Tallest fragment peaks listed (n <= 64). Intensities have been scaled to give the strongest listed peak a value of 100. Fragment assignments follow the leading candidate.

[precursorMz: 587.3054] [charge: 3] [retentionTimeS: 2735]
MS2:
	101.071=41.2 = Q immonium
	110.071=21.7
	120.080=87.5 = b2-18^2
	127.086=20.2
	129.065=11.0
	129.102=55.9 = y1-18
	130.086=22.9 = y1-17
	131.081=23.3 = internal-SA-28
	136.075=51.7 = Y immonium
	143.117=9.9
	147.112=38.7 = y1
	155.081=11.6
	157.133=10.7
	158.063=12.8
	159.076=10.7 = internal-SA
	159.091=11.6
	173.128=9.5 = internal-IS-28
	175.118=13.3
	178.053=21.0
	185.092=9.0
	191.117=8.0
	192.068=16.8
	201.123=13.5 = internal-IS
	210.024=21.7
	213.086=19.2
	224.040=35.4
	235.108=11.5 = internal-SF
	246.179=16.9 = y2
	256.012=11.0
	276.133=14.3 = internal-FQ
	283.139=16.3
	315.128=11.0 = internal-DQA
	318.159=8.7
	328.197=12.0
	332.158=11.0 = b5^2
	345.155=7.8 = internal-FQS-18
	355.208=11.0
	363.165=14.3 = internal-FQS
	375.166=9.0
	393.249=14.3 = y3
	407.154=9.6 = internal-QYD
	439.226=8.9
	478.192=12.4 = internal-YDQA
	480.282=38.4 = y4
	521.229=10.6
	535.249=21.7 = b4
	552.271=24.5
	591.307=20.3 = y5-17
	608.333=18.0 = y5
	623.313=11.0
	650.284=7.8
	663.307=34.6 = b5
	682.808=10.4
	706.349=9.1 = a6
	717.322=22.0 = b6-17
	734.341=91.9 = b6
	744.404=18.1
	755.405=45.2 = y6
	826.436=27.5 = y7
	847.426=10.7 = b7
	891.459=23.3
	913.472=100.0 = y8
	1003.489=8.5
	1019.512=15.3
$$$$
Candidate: KQYDQAISAFQSFVK
Confidence: 99%
Also possible: -
Modifications: none | Chemical formula: C81H122N20O24 | Precursor error: +0.2 ppm | Bonds covered: 11 of 14 | Order taken from the database: K1-D4

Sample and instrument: Proteins were proteolysed with trypsin. For these measurements the instrument was Q Exactive HF.